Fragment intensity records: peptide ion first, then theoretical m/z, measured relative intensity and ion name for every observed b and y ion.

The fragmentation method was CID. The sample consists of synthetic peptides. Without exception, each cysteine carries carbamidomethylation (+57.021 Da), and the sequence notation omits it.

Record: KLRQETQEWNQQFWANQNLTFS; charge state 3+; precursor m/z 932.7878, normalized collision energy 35
354.1660;30 y3
442.7511;50 b7(2+)
467.2500;10 y4
507.2724;80 b8(2+)
526.3460;20 b4
581.2930;20 y5
600.3120;170 b9(2+)
655.3886;50 b5
657.3335;130 b10(2+)
709.3515;40 y6
721.3628;170 b11(2+)
756.4363;50 b6
785.3920;320 b12(2+)
823.3945;140 y7
858.9263;569 b13(2+)
884.4948;70 b7
894.4316;150 y8
951.9659;410 b14(2+)
987.4845;170 b15(2+)
1013.5374;20 b8
1044.5060;180 b16(2+)
1080.5109;150 y9
1108.5353;180 b17(2+)
1165.5566;200 b18(2+)
1199.6167;50 b9
1222.0988;989 b19(2+)
1227.5793;50 y10
1272.6226;999 b20(2+)
1278.0885;20 y20(2+)
1313.6597;10 b10
1334.6306;10 y21(2+)
1346.1567;20 b21(2+)
1355.6378;30 y11
1483.6964;20 y12
1597.7394;30 y13
1783.8187;10 y14

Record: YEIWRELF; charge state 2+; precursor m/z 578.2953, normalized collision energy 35
166.0863;60 y1
279.1703;50 y2
293.1132;799 b2
406.1973;200 b3
408.2129;30 y3
432.2423;120 y6(2+)
439.2138;90 b6(2+)
495.7558;500 b7(2+)
496.7636;200 y7(2+)
564.3140;240 y4
592.2766;50 b4
748.3777;100 b5
750.3933;649 y5
863.4774;999 y6
877.4203;220 b6
990.5043;599 b7
992.5200;50 y7

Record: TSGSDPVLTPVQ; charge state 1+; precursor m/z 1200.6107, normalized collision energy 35
343.1976;20 y3
444.2453;80 y4
448.1674;20 b5
557.3293;40 y5
644.2886;110 b7
656.3978;40 y6
753.4505;230 y7
757.3727;180 b8
858.4203;999 b9
868.4775;20 y8
955.4731;20 b10
1012.5309;30 y10
1054.5415;280 b11

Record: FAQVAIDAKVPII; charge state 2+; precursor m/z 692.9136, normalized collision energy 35
342.2387;400 y3
347.1714;30 b3
441.3072;60 y4
446.2398;40 b4
517.2769;90 b5
522.2979;30 b10(2+)
569.4021;90 y5
570.8242;310 b11(2+)
583.8608;40 y11(2+)
619.3793;20 y12(2+)
627.3663;430 b12(2+)
630.3610;160 b6
640.4392;60 y6
745.3879;50 b7
755.4662;160 y7
816.4250;90 b8
868.5502;150 y8
939.5873;120 y9
944.5200;90 b9
1038.6558;40 y10
1043.5884;999 b10
1140.6411;20 b11
1253.7252;40 b12

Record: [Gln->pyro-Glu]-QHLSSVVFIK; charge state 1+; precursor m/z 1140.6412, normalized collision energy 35
362.1823;180 b3
407.2653;40 y3
449.2143;390 b4
506.3337;150 y4
536.2463;110 b5
605.4021;40 y5
635.3148;320 b6
692.4341;50 y6
734.3832;999 b7
779.4662;60 y7
881.4516;639 b8
892.5502;20 y8
994.5356;140 b9

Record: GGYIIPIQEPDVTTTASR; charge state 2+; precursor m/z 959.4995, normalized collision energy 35
278.1135;20 b3
391.1976;180 b4
504.2816;240 b5
535.2834;20 y5
601.3344;20 b6
636.3311;40 y6
707.8622;440 y13(2+)
714.4185;40 b7
735.3995;20 y7
764.4043;120 y14(2+)
820.9464;20 y15(2+)
842.4771;60 b8
947.4792;210 y9
971.5197;40 b9
1076.5219;110 y10
1204.5804;90 y11
1282.6677;20 b12
1317.6644;20 y12
1414.7173;999 y13
1527.8013;30 y14

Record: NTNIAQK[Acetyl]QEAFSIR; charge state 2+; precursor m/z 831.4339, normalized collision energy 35
288.2030;70 y2
330.1408;60 b3
375.2350;480 y3
425.7245;30 y7(2+)
443.2249;230 b4
514.2620;100 b5
522.3035;440 y4
574.8066;30 y9(2+)
593.3406;330 y5
610.3251;30 y10(2+)
642.3206;110 b6
666.8671;60 y11(2+)
722.3832;280 y6
723.8886;240 y12(2+)
744.3781;30 b13(2+)
774.4125;60 y13(2+)
812.4261;190 b7
850.4418;420 y7
940.4847;140 b8
1020.5472;420 y8
1069.5272;160 b9
1140.5643;230 b10
1148.6058;450 y9
1219.6429;999 y10
1287.6328;420 b11
1332.7271;130 y11
1374.6648;90 b12
1446.7699;20 y12
1487.7489;120 b13

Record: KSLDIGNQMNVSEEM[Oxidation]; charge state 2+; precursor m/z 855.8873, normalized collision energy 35
295.0958;120 y2
329.2183;40 b3
424.1384;60 y3
444.2453;150 b4
494.2500;30 b9(2+)
511.1704;529 y4
551.2715;10 b10(2+)
557.3293;400 b5
600.8057;40 b11(2+)
610.2389;190 y5
614.3508;80 b6
644.3217;70 b12(2+)
708.8430;170 b13(2+)
724.2818;320 y6
728.3937;160 b7
773.3643;979 b14(2+)
983.3809;110 y8
987.4928;280 b9
1097.4238;80 y9
1101.5358;190 b10
1154.4452;450 y10
1200.6041;999 b11
1267.5293;170 y11
1287.6361;220 b12
1382.5563;80 y12
1416.6787;270 b13
1495.6404;20 y13
1545.7213;140 b14
1582.6724;10 y14

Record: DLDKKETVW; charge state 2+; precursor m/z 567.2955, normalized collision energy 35
205.0972;453 y1
229.1183;219 b2
300.6712;16 b5(2+)
304.1656;172 y2
344.1452;140 b3
365.1925;31 b6(2+)
395.7265;250 y6(2+)
405.2133;16 y3
415.7163;47 b7(2+)
453.2400;343 y7(2+)
465.2505;297 b8(2+)
472.2402;16 b4
509.7820;905 y8(2+)
534.2559;62 y4
600.3351;94 b5
662.3508;172 y5
729.3777;172 b6
790.4457;281 y6
830.4254;156 b7
905.4727;234 y7
929.4938;999 b8